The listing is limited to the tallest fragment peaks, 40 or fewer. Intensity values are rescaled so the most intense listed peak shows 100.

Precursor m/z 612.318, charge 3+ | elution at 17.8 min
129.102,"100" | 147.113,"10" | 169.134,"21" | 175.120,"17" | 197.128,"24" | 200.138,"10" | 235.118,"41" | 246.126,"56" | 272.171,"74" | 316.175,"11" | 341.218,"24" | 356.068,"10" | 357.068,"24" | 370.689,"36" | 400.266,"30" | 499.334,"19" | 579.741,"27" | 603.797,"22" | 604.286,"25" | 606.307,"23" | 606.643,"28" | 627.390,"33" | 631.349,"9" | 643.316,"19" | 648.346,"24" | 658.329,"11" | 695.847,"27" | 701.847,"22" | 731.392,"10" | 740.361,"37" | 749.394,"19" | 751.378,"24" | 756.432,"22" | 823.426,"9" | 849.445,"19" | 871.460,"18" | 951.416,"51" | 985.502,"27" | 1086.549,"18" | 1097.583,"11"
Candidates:
1. HPVVSGATTNDEQVKPR | 99%
Modifications: none; Formula: C77H127N25O27; Share of listed intensity explained: 50%; Bonds covered: 15 of 16; Observed mass: 1833.932 Da
Labelled peaks: 272.171 -> y2 | 235.118 -> b2 | 627.390 -> y5 | 400.266 -> y3 | 606.643 -> prec-NH3+++ | 985.502 -> y8 | 751.378 -> y14++ | 648.346 -> b7 | 197.128 -> int(PV) | 606.307 -> prec-H2O+++ | 701.847 -> y13++ | 756.432 -> y6 | 169.134 -> int(PV-CO) | 849.445 -> y16++ | 749.394 -> b8 | 499.334 -> y4 | 1086.549 -> y9 | 871.460 -> y7 | 175.120 -> y1 | 658.329 -> y12++ | 316.175 -> b3-H2O

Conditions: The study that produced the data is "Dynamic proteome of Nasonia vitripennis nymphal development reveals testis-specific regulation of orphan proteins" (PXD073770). Source species: Nasonia vitripennis. Digestion enzyme: trypsin. Instrument for these spectra: Q Exactive HF.